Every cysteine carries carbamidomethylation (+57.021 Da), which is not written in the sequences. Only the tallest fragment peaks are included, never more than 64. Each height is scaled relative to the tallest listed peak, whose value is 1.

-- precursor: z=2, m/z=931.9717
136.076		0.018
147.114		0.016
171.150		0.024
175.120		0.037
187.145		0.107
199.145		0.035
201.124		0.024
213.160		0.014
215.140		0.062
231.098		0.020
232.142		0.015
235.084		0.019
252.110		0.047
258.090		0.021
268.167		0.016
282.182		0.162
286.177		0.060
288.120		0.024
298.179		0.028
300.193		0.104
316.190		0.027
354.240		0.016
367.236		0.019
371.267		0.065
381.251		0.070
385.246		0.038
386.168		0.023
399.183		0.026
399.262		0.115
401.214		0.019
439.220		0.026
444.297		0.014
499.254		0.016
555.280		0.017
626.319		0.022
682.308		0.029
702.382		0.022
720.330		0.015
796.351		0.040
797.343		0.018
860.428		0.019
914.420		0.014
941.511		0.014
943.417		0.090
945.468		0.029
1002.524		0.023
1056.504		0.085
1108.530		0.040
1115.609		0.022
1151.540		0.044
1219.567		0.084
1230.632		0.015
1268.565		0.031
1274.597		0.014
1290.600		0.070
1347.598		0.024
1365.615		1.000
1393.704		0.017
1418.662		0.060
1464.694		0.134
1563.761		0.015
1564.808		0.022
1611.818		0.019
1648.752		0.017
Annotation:
ion	m/z
y1	175.120
y2	232.142
y4	444.297
y6	702.382
y8	945.468
y9	1108.530
y10	1268.565
y11	1365.615
y12	1464.694
y13	1563.761
b2	201.124
b3	300.193
b4	399.262
b11	1290.600
y11-H2O	1347.598
b3-H2O	282.182
b4-H2O	381.251
a4	371.267
internal VV-CO	171.150
internal VV	199.145
internal VI	213.160
internal PC	258.090
internal SVV-H2O	268.167
internal SVV	286.177
internal SVVV	385.246
Imm-Y	136.076
Candidate sequences:
1. LSVVVPCYNEEEVIGR 0.99
Molecular formula: C81H131N21O27S
Matched intensity: 65%
Backbone bonds with an ion: 12 of 15
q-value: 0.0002
Protein: Glycosyltransferase CsbB (csbB, A0ABY3Z5B3)
Residues: 3-18
Measured neutral mass: 1861.929 Da

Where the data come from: Sample organism: Streptomyces rimosus subsp. rimosus. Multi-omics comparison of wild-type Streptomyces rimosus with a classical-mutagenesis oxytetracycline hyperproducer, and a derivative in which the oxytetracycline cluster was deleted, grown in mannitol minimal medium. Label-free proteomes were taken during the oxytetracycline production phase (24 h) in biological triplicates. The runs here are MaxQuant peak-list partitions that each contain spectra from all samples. Sample conditions: material: cells. Peptides were produced with trypsin as the protease. The data come from Q Exactive HF. The software merged each recognised isotope cluster into one peak at charge 1.